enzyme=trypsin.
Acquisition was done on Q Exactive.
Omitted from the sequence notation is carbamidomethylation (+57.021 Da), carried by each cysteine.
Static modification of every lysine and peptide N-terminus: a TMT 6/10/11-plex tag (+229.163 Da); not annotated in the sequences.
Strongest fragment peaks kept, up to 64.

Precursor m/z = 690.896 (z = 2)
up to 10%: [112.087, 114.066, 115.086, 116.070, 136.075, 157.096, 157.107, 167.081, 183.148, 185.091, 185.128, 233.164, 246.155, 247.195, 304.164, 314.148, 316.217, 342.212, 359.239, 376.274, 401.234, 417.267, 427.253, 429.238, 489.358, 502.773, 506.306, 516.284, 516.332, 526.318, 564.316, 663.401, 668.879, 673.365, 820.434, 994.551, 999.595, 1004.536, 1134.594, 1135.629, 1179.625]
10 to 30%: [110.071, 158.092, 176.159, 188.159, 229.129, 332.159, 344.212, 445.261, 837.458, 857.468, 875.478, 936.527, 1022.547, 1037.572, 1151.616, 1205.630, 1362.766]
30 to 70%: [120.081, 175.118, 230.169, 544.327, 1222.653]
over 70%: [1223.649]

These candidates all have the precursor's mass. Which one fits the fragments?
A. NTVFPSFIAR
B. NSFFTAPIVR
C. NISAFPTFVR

A; NTVFPSFIAR. Totals of matched b and y ions: 13 for A, 3 for B and 5 for C.

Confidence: confident
Peak identities:
175.12	y1+
246.16	y2+
359.24	y3+
506.31	y4+
837.46	y7+
936.53	y8+
1037.57	y9+
344.21	b1+
445.26	b2+
544.33	b3+
875.48	b6+
1022.55	b7+
1135.63	b8+
157.11	y1-H2O+
158.09	y1-NH3+
229.13	y2-NH3+
342.21	y3-NH3+
673.37	y6-NH3+
820.43	y7-NH3+
427.25	b2-H2O+
526.32	b3-H2O+
857.47	b6-H2O+
1004.54	b7-H2O+
316.22	a1+
417.27	a2+
516.33	a3+
994.55	a7+
157.10	internal-PS-CO
167.08	internal-PS-H2O
185.09	internal-PS
185.13	internal-IA
314.15	internal-FPS-H2O
332.16	internal-FPS
112.09	Imm-R-NH3
120.08	Imm-F
230.17	tag ion